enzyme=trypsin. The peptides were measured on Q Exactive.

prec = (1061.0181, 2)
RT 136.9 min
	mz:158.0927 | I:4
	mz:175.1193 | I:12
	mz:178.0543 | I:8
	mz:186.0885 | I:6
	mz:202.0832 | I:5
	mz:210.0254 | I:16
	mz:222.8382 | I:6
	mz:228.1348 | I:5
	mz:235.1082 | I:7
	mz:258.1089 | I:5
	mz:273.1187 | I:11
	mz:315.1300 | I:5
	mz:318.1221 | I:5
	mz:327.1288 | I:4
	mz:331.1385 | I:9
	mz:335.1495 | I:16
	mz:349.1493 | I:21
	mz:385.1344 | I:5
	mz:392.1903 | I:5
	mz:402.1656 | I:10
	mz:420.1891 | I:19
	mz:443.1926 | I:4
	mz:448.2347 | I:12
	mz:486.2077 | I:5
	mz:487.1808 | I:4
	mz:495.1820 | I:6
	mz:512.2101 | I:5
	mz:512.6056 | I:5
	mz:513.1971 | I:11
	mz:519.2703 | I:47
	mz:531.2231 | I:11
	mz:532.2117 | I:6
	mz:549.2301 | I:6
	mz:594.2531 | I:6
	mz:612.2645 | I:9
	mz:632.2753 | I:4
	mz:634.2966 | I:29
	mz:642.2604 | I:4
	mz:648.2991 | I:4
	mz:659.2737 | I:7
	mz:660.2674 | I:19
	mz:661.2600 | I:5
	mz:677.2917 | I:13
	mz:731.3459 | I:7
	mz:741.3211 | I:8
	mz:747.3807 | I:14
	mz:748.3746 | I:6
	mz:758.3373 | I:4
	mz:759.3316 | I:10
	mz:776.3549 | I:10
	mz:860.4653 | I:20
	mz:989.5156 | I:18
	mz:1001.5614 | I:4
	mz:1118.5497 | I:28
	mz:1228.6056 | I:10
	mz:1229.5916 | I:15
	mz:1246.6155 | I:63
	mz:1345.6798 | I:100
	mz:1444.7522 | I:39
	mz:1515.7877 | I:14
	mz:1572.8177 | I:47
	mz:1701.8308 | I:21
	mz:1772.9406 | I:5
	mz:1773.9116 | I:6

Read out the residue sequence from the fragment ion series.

Since the precursor at m/z 1061.0181 has charge 2+, its neutral mass is 2120.022 Da.

y ladder (C-terminus first), start = water + proton (19.018):
y1 175.1193: +156.1015 = R
y2 335.1495: +160.0302 = C(+57.02)
y3 448.2347: +113.0852 = L/I
y4 519.2703: +71.0356 = A
y5 634.2966: +115.0263 = D
y6 747.3807: +113.0841 = L/I
y7 860.4653: +113.0846 = L/I
y8 989.5156: +129.0503 = E
y9 1118.5497: +129.0341 = E
y10 1246.6155: +128.0658 = Q
y11 1345.6798: +99.0643 = V
y12 1444.7522: +99.0724 = V
y13 1515.7877: +71.0355 = A
y14 1572.8177: +57.0300 = G
Last y -> MH+ (whole peptide): 548.21 = an unread stretch

Here is the b series, read from the N-terminus and starting from a proton (1.007):
b2 235.1082: +234.1009 = perhaps A + Y, or F + S, or H + P (order unknown)
b3 349.1493: +114.0411 = N
b4 420.1891: +71.0398 = A
b5 549.2301: +129.0410 = E
b? 677.2917: +128.0616 = perhaps Q, or A + G (order unknown)
b? 776.3549: +99.0632 = V

From these steps alone: [gap 234.1009]NAEGAVVQEELLDALC(cam)R. Leu and Ile weigh the same, so both are written L.

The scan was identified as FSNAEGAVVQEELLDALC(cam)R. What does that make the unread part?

FS accounts for the 234.1009 gap (calc. 234.100).
Calculated mass 2120.021 Da; observed 2120.022 Da.

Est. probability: 99%
Annotation:
1345.6798  y11
1246.6155  y10
519.2703  y4
1572.8177  y14
1444.7522  y12
634.2966  y5
1118.5497  y9
349.1493  b3
1701.8308  y15
860.4653  y7
660.2674  b7-NH3
420.1891  b4
989.5156  y8
335.1495  y2
1229.5916  y10-NH3
747.3807  y6
1515.7877  y13
677.2917  b7
448.2347  y3
175.1193  y1
273.1187  internal SNA
531.2231  b5-H2O
402.1656  internal SNAE
759.3316  b8-NH3
776.3549  b8
1228.6056  y10-H2O
331.1385  b3-H2O
659.2737  b7-H2O
235.1082  b2
549.2301  b5
186.0885  internal NA
532.2117  b5-NH3
318.1221  y2-NH3
392.1903  a4
228.1348  internal VQ
202.0832  internal SN
258.1089  internal QE
315.1300  internal NAE
158.0927  y1-NH3
758.3373  b8-H2O